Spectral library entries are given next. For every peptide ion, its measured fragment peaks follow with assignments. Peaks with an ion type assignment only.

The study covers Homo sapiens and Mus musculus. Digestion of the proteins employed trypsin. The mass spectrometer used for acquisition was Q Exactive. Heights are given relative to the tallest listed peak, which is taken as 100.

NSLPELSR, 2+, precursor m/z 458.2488
[70.0657,31] [Imm-P];
[84.0449,5] [Imm-E-H2O];
[86.0969,100] [Imm-L/I];
[87.0557,15] [a1];
[102.0552,5] [Imm-E];
[173.1275,3] [internal SL-CO];
[174.0870,12] [a2];
[175.1186,9] [y1];
[184.0716,5] [b2-H2O];
[201.1227,3] [internal SL];
[202.0820,21] [b2];
[227.1028,4] [internal PE];
[297.1557,11] [b3-H2O];
[298.1366,7] [b3-NH3];
[301.1685,23] [y5(2+)];
[315.1659,15] [b3];
[375.2343,8] [y3];
[504.2771,4] [y4];
[601.3297,78] [y5];
[714.4145,9] [y6]
Estimated confidence: confident

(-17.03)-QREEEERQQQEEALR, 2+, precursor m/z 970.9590
[175.1188,11] [y1];
[359.2383,6] [y3];
[397.1841,4] [b3];
[488.2816,6] [y4];
[526.2291,5] [b4];
[655.2691,8] [b5];
[784.3073,3] [b6];
[828.3909,9] [y13-H2O(2+)];
[961.9548,37] [parent-H2O(2+)];
[962.4477,100] [parent-NH3(2+)];
[1453.6117,4] [b11]
Estimated confidence: confident

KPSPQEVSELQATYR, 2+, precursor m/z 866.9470
[136.0754,14] [Imm-Y];
[175.1185,37] [y1];
[185.0917,9] [internal PS];
[209.1283,13] [b2-NH3];
[226.1192,27] [internal PQ];
[226.1547,72] [b2];
[295.1760,16] [b3-H2O];
[313.1872,26] [b3];
[355.1614,14] [internal PQE];
[510.2628,15] [y4];
[638.3217,15] [y5];
[667.3387,10] [b6];
[702.3508,11] [y12-NH3(2+)];
[710.8572,45] [y12(2+)];
[711.3594,56] [y12(2+) iso1];
[745.8735,11] [y13-NH3(2+)];
[751.4061,18] [y6];
[754.3771,13] [y13(2+)];
[766.4103,11] [b7];
[802.8992,22] [y14(2+)];
[803.4006,34] [y14(2+) iso1];
[857.9422,49] [parent-H2O(2+)];
[858.4392,100] [parent-NH3(2+)];
[880.4594,11] [y7];
[967.4828,52] [y8];
[982.4709,13] [b9];
[1066.5443,22] [y9];
[1195.6064,23] [y10];
[1420.7003,62] [y12];
[1507.7483,35] [y13];
[1508.7457,37] [y13 iso1];
[1604.8022,19] [y14]
Estimated confidence: confident

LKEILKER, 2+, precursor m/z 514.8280
[84.0450,19] [Imm-E-H2O];
[84.0814,100] [Imm-K-NH3];
[86.0971,62] [Imm-L/I];
[101.1080,8] [Imm-K];
[102.0555,22] [Imm-E];
[112.0874,13] [Imm-R-NH3];
[158.0928,16] [y1-NH3];
[175.1193,57] [y1];
[242.1867,19] [b2];
[371.2299,14] [b3];
[432.2567,10] [y3];
[458.2853,30] [y7(2+)];
[545.3423,18] [y4];
[658.4265,24] [y5];
[787.4686,66] [y6]
Estimated confidence: confident